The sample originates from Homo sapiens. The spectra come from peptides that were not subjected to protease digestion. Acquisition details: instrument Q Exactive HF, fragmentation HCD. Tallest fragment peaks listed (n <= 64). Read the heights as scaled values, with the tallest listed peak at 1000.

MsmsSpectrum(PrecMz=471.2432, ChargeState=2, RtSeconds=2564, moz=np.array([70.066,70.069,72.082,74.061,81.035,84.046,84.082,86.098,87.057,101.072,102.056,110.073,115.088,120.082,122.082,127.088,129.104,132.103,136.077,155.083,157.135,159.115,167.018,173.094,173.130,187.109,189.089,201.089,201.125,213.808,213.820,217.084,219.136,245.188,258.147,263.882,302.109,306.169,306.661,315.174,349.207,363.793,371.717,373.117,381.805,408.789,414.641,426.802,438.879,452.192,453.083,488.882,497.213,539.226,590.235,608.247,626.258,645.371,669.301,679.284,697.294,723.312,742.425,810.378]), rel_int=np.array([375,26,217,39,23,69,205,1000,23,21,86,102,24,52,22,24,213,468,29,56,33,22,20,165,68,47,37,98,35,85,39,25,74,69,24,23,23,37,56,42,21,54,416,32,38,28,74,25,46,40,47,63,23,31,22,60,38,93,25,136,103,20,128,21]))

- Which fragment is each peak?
  132.103 = y1+ +L; 245.188 = y2+ +L; 201.089 = b2+ +AE; 452.192 = b4+ +HN; 539.226 = b5+ +S; 626.258 = b6+ +S; 697.294 = b7+ +A; 810.378 = b8+ +L; 608.247 = b6-H2O+; 679.284 = b7-H2O+; 173.094 = a2+; 669.301 = a7+; 84.046 = immonium E-H2O; 86.098 = immonium L/I; 87.057 = immonium N; 102.056 = immonium E; 110.073 = immonium H

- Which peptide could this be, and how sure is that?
  AEHNSSALL
Reliability: 99%

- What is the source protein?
  A-kinase anchor protein 13 (AKAP13, Q12802), residues 1035 to 1043.